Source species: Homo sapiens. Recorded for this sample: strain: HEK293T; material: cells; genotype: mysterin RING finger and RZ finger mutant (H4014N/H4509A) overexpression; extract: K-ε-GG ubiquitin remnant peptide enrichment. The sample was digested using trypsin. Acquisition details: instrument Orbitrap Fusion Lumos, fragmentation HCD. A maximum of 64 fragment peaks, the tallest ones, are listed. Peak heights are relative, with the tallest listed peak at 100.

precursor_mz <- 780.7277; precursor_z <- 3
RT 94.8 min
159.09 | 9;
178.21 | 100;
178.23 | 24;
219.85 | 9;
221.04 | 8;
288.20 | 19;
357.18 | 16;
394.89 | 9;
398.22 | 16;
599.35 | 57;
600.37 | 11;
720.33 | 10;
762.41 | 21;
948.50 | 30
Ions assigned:
159.09	Imm-W
288.20	y2+
357.18	b3+
599.35	y5+
762.41	y6+
948.50	y7+
Best hit: LDQLK[GG]QEFEFWYPVDLR
Confidence: 90%
PTMs: a diglycine remnant of ubiquitin on K5 | Elemental formula: C110H158N26O31 | Precursor error: +1.1 ppm | Explained intensity: 45% | Backbone bonds with an ion: 5 of 16 | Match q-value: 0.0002 | Organism: Homo sapiens | Neutral mass: 2339.161 Da